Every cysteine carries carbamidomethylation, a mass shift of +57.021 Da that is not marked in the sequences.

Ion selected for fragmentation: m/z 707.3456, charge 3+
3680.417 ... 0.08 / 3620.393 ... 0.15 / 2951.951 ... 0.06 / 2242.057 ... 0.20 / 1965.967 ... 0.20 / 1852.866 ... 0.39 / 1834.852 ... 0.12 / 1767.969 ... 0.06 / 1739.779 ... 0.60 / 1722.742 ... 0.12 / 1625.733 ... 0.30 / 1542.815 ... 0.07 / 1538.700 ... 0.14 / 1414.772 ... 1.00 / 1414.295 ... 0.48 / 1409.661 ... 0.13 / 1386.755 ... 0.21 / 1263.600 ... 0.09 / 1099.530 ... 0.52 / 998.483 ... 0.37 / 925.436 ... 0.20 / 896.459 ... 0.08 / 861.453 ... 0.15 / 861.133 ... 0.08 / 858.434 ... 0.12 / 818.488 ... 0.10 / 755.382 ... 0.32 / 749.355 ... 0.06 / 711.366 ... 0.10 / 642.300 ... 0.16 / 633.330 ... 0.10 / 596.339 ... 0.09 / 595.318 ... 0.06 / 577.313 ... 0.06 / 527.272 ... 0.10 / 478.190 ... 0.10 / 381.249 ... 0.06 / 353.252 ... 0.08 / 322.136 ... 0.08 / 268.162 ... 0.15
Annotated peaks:
mz,ion
268.162,b3
353.252,a4
381.249,b4
478.190,int. NSEF
527.272,y4
642.300,y5
711.366,b7
755.382,y6
858.434,b8
998.483,y8
1099.530,y9
1409.661,y11
1538.700,y12
1625.733,y13
1722.742,y14-NH3
1739.779,y14
1834.852,y15-H2O
1852.866,y15
Candidate: GPLINSEFYTGWLDHWGK (almost certain)
Mods: none | Chemical formula: C101H138N24O27 | Precursor mass error: -0.6 ppm | Intensity explained: 52% | Observed mass: 2119.015 Da

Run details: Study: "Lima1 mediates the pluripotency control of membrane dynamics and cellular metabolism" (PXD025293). Source species: Mus musculus. Conditions of this sample: treatment: proximity-dependent biotinylation of Lima1 interactors; extract: anti-biotin antibody enrichment of biotinylated peptides. The digestion used trypsin. Instrument for these spectra: timsTOF Pro. Where isotope peaks gave a fragment's charge, it was converted to its singly charged m/z.